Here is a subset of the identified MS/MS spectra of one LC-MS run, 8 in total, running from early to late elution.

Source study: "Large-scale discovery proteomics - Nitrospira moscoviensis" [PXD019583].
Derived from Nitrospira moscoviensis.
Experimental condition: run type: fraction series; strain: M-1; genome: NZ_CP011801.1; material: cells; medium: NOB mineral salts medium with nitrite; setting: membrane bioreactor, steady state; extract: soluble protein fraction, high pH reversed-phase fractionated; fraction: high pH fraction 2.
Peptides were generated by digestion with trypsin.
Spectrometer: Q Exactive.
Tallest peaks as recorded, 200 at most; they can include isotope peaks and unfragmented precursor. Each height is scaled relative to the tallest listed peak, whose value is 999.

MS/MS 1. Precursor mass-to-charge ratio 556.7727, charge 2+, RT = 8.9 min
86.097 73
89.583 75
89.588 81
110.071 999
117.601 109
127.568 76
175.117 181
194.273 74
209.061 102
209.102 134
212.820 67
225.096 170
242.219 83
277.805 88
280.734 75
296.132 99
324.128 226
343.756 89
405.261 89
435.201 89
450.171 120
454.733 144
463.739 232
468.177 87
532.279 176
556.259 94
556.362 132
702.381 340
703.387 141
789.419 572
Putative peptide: DAHSGLTGGAAR - confident, 99%
Elemental formula: C44H73N17O17 | Mass error: -5.6 ppm | Backbone bonds with an ion: 6 of 11 | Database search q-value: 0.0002 | Measured neutral mass: 1111.531 Da
Annotated peaks:
ion	m/z
imm. L/I	86.097
imm. H	110.071
y1	175.117
internal-AH	209.102
internal-HS	225.096
a3	296.132
b3	324.128
b5-18	450.171
y10-18^2+	454.733
y10^2+	463.739
b5	468.177
y6	532.279
y8	702.381
y8 M+1	703.387
y9	789.419

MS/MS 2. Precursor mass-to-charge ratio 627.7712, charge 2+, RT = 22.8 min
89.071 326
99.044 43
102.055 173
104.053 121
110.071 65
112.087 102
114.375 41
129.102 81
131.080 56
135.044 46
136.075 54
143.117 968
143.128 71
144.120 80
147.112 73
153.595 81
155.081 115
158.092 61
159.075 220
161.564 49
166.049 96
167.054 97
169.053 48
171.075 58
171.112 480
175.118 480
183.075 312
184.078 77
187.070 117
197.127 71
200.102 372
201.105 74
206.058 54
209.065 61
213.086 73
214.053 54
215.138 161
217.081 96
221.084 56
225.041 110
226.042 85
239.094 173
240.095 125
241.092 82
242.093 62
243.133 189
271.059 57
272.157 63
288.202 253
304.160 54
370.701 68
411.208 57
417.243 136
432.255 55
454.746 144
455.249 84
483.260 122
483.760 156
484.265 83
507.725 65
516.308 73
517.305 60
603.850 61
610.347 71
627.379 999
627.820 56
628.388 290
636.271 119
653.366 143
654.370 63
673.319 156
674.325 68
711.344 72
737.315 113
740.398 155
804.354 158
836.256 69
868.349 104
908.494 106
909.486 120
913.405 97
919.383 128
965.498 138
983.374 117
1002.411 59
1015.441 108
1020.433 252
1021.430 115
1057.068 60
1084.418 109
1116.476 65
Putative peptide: AVTDMTQM(ox)GER - confident, 99%
Elemental formula: C48H83N15O20S2 | Mass error: -8.1 ppm | Backbone bonds with an ion: 7 of 10 | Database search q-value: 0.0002 | Measured neutral mass: 1253.528 Da
Annotated peaks:
ion	m/z
imm. E	102.055
imm. M	104.053
imm. R-17	112.087
a2	143.117
a2 M+1	144.120
y1-17	158.092
b2	171.112
y1	175.118
b3	272.157
y2	304.160
y5	636.271
y6-64	673.319
y6-64 M+1	674.325
y6	737.315
y7-64	804.354
y7	868.349
y8-64	919.383
y8	983.374
y9-64	1020.433
y9-64 M+1	1021.430
y9	1084.418
Probable co-eluting peptide: TGEGPASHVLER [z=2] - b2 159.075, y3 417.243, y4 516.308, y5 653.366, y6 740.398, y9 965.498

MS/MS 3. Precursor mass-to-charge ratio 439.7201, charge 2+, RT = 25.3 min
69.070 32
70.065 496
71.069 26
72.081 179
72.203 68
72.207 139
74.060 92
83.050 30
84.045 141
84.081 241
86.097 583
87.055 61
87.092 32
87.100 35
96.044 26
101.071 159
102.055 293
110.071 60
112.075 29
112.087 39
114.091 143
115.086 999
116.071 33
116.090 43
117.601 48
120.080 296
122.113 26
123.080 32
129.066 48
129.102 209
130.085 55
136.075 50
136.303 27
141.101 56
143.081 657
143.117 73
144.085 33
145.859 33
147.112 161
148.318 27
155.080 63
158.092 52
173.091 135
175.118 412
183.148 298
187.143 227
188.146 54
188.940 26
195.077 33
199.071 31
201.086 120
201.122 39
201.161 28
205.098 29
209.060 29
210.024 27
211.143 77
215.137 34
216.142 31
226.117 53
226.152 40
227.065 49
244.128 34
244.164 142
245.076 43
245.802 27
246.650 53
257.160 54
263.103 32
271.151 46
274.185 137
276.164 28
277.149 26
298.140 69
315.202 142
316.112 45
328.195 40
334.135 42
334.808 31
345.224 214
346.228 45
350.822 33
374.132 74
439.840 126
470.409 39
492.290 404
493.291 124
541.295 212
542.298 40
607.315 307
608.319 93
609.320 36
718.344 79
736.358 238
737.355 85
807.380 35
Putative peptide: AAEDFAVR - confident, 99%
Elemental formula: C38H59N11O13 | Mass error: -4.2 ppm | Backbone bonds with an ion: 6 of 7 | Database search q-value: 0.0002 | Measured neutral mass: 877.426 Da
Annotated peaks:
ion	m/z
imm. V	72.081
imm. E-18	84.045
imm. E	102.055
imm. R-17	112.087
a2	115.086
a2 M+1	116.090
imm. F	120.080
b2	143.081
b2 M+1	144.085
y1-17	158.092
internal-AE-28	173.091
y1	175.118
internal-AE	201.086
internal-ED-18	227.065
a3	244.128
internal-ED	245.076
y4^2+	246.650
y2-17	257.160
internal-DF	263.103
y2	274.185
internal-AED	316.112
y3-17	328.195
internal-DFA	334.135
y3	345.224
y3 M+1	346.228
y4	492.290
y4 M+1	493.291
y5	607.315
y5 M+1	608.319
y5 M+2	609.320
y6-18	718.344
y6	736.358
y6 M+1	737.355

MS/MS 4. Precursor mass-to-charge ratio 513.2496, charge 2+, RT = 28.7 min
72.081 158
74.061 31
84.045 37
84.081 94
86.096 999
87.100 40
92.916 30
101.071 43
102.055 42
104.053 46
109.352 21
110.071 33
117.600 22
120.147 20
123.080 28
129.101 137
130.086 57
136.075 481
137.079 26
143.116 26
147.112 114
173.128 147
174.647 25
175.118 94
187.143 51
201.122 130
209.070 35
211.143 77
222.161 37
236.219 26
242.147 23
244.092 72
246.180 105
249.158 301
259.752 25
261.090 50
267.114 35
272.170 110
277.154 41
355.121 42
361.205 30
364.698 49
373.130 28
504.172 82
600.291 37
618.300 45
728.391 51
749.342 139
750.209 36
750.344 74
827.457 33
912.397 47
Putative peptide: IYMEQDVK - confident, 99%
Elemental formula: C45H72N10O15S | Mass error: -5.1 ppm | Backbone bonds with an ion: 6 of 7 | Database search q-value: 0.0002 | Measured neutral mass: 1024.485 Da
Annotated peaks:
ion	m/z
imm. V	72.081
imm. E-18	84.045
imm. K-17	84.081
imm. L/I	86.096
imm. L/I M+1	87.100
imm. Q	101.071
imm. E	102.055
imm. M	104.053
y1-18	129.101
y1-17	130.086
imm. Y	136.075
imm. Y M+1	137.079
y1	147.112
internal-QD	244.092
y2	246.180
a2	249.158
internal-ME	261.090
b2	277.154
internal-EQD-18	355.121
y3	361.205
internal-EQD	373.130
internal-MEQD	504.172
y5-18	600.291
y5	618.300
y6	749.342
y6 M+1	750.344
y7	912.397

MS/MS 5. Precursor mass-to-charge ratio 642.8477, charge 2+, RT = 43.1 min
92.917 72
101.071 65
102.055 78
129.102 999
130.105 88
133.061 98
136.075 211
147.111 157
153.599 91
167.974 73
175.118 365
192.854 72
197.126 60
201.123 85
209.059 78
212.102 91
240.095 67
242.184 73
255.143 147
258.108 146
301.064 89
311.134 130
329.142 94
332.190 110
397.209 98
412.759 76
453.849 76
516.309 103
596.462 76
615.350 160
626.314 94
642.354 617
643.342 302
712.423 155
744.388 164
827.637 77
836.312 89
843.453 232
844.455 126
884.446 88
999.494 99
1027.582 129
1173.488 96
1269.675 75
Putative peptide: QEAIVEAAVQAR - confident, 99%
Elemental formula: C54H93N17O19 | Mass error: -2.0 ppm | Backbone bonds with an ion: 6 of 11 | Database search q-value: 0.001 | Measured neutral mass: 1283.681 Da
Annotated peaks:
ion	m/z
a1	101.071
imm. E	102.055
y1	175.118
b2-18	240.095
b2	258.108
b3-18	311.134
b3	329.142
y6	615.350
y7	744.388
y8	843.453
y8 M+1	844.455
y10	1027.582

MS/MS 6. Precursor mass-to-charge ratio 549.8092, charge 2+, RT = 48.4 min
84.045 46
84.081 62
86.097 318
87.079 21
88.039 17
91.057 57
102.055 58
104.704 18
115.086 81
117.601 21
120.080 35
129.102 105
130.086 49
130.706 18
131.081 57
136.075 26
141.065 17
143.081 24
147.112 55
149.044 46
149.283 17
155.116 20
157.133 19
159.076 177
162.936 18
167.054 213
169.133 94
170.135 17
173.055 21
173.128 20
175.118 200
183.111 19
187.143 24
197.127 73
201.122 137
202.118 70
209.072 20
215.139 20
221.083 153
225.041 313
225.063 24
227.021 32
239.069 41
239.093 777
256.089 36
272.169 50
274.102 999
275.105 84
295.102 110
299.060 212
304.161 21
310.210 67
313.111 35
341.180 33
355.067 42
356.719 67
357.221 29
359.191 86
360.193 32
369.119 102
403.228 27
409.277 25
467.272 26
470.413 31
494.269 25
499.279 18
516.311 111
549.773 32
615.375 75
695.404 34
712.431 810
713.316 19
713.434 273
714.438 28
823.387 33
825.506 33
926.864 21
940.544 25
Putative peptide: TGDIPVLVER - confident, 99%
Elemental formula: C48H83N13O16 | Mass error: -3.8 ppm | Backbone bonds with an ion: 8 of 9 | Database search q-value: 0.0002 | Measured neutral mass: 1097.604 Da
Annotated peaks:
ion	m/z
imm. E-18	84.045
imm. L/I	86.097
imm. D	88.039
imm. E	102.055
a2	131.081
b2-18	141.065
b2	159.076
internal-PV-28	169.133
internal-PV-28 M+1	170.135
internal-GD	173.055
y1	175.118
internal-PV	197.127
b3-18	256.089
b3	274.102
b3 M+1	275.105
y2	304.161
internal-IPV	310.210
y6^2+	356.719
y6^2+ M+1	357.221
y3	403.228
internal-PVLV	409.277
y4	516.311
y5	615.375
y6-17	695.404
y6	712.431
y6 M+1	713.434
y6 M+2	714.438
y8	940.544

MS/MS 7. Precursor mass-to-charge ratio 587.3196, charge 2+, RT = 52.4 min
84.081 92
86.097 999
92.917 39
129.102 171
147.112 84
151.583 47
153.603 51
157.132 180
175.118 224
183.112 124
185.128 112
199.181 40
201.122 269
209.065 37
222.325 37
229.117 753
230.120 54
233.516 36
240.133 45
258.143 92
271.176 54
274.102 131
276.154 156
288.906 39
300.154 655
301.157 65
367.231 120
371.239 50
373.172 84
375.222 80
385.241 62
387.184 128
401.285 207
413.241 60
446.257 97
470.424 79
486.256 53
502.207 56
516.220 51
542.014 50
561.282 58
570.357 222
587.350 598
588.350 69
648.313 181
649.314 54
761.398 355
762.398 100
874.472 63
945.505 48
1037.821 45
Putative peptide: LDAILSDAVEK - confident, 99%
Elemental formula: C51H88N12O19 | Mass error: -3.6 ppm | Backbone bonds with an ion: 9 of 10 | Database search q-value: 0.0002 | Measured neutral mass: 1172.625 Da
Annotated peaks:
ion	m/z
imm. K-17	84.081
imm. L/I	86.097
y1-18	129.102
y1	147.112
internal-AI-28	157.132
internal-AI	185.128
a2	201.122
b2	229.117
b2 M+1	230.120
y2-18	258.143
internal-SDA	274.102
y2	276.154
b3	300.154
b3 M+1	301.157
internal-SDAV	373.172
y3	375.222
a4	385.241
internal-LSDA	387.184
b4	413.241
y4	446.257
y5	561.282
y6	648.313
y6 M+1	649.314
y7	761.398
y7 M+1	762.398
y8	874.472

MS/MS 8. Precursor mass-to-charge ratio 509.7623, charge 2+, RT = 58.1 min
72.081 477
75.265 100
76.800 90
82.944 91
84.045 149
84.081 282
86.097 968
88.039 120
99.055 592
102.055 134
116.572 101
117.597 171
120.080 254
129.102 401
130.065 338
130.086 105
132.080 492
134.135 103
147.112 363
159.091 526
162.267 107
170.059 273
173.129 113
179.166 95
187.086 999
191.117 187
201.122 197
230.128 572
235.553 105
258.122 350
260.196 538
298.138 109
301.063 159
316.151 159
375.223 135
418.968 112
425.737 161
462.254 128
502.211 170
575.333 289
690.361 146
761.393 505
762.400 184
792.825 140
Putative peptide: AWADSLDLK - confident, 99%
Elemental formula: C46H71N11O15 | Mass error: -3.0 ppm | Backbone bonds with an ion: 6 of 8 | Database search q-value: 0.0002 | Measured neutral mass: 1017.510 Da
Annotated peaks:
ion	m/z
imm. K-17	84.081
imm. L/I	86.097
imm. D	88.039
y1-18	129.102
y1-17	130.086
y1	147.112
imm. W	159.091
a2	230.128
b2	258.122
y2	260.196
internal-DSL-18	298.138
internal-DSL	316.151
y3	375.223
y5	575.333
y6	690.361
y7	761.393
y7 M+1	762.400